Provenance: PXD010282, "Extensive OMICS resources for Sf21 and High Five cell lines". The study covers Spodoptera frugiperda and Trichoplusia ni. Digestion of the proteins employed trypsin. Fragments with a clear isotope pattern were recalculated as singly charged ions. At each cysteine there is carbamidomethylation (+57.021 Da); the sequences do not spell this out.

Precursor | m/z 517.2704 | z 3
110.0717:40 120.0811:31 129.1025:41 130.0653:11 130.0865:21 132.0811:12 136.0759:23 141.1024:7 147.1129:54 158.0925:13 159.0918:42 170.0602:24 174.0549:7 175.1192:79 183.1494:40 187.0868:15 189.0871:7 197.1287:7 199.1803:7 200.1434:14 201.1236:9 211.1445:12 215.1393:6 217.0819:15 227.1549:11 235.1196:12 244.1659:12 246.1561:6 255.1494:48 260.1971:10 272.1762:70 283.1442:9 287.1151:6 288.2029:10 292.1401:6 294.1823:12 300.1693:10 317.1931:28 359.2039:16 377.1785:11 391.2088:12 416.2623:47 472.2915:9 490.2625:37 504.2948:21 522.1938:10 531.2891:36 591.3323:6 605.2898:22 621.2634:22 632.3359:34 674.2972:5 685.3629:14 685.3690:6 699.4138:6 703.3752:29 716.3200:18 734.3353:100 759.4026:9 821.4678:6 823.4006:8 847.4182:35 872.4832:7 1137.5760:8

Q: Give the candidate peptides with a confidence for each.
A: {"DDPHGVLIATDVAAR": "99%"}

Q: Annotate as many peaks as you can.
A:
* 175.12 = y1 +R
* 246.16 = y2 +A
* 317.19 = y3 +A
* 416.26 = y4 +V
* 531.29 = y5 +D
* 632.34 = y6 +T
* 703.38 = y7 +A
* 522.19 = b5
* 621.26 = b6 +V
* 158.09 = y1-NH3
* 300.17 = y3-NH3
* 685.36 = y7-H2O
* 292.14 = internal PHG
* 391.21 = internal PHGV
* 504.29 = internal PHGVL
* 110.07 = Imm-H

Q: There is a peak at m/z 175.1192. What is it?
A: Peak m/z 175.1192 -> y1: the last residue (R), charge 1+.